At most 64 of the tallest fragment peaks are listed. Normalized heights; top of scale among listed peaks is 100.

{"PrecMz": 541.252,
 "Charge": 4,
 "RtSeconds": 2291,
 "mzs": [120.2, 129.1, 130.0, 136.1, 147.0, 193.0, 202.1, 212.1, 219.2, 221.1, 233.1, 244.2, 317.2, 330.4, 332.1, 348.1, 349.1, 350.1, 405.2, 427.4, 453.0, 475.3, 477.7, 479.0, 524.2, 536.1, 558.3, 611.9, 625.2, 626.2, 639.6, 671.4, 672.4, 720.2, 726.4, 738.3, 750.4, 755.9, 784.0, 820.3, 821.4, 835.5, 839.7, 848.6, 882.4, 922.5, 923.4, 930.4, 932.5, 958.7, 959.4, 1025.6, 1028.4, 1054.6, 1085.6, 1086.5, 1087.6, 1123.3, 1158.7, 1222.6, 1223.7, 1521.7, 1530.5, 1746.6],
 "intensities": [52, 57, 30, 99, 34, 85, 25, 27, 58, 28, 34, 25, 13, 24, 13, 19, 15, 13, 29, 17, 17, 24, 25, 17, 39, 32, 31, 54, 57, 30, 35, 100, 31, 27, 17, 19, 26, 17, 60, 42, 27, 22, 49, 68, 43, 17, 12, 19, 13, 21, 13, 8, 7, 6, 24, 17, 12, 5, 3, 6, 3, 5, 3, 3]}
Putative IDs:
- VFGYEDTQHGGHFEVHFR	0.99
Chemical formula: C99H132N28O28 | Matched intensity: 34% | Bond coverage: 10 of 17 | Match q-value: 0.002 | Precursor neutral mass: 2160.979 Da
Fragment matches: 120.2 = imm F | 136.1 = imm Y | 219.2 = a2 | 558.3 = y4 | 611.9 = y10++ | 639.6 = y16+++ | 726.4 = y12++ | 738.3 = b13++ | 784.0 = y13++ | 848.6 = y14++ | 922.5 = b8-H2O | 930.4 = y15++ | 958.7 = y16++ | 1028.4 = y8 | 1085.6 = y9 | 1086.5 = y9 isotope | 1222.6 = y10 | 1223.7 = y10 isotope

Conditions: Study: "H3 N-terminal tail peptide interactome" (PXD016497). Source species: Xenopus laevis. The peptides come from proteins digested with trypsin. Fragmentation: HCD; instrument: Orbitrap Fusion. MS2 resolution: low (0.5 m/z tolerance).